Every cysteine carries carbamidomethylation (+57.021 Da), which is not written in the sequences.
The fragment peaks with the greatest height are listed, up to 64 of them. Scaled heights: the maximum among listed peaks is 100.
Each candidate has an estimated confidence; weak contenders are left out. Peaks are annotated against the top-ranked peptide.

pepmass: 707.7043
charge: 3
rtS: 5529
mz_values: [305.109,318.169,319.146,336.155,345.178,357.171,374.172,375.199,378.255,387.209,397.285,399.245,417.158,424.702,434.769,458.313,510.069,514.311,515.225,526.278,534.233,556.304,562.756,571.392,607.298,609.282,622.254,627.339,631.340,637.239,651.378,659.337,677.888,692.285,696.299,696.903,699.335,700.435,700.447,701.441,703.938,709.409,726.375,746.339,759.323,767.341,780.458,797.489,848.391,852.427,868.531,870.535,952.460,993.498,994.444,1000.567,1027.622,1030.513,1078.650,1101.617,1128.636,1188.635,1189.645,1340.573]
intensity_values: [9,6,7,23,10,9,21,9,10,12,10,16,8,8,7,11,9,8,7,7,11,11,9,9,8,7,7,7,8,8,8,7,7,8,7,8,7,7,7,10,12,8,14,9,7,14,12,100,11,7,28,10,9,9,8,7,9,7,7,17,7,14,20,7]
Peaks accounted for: 458.31 = y4 | 571.39 = y5 +I | 700.44 = y6 +E | 797.49 = y7 +P | 399.25 = y7++ | 868.53 = y8 +A | 434.77 = y8++ | 677.89 = y12++ | 336.16 = b3 +AYT | 609.28 = b5 +LC | 767.34 = b7 +GT | 780.46 = y7-NH3 | 374.17 = internal PEF
What it could be:
1. AYTLCGTPEFLAPEIILGR 90%
Mods: only the fixed ones
Theoretical neutral mass: 2120.0976 Da
Precursor error: -3.1 ppm
Explained intensity: 36%
Backbone bonds with an ion: 8 of 18
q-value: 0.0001
Precursor neutral mass: 2120.091 Da

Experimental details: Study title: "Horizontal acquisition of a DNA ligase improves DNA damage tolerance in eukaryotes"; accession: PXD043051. Biological source: Adineta vaga. Sample conditions: material: whole animal soluble protein extract. Peptides were produced with trypsin as the protease. Measured on timsTOF Pro.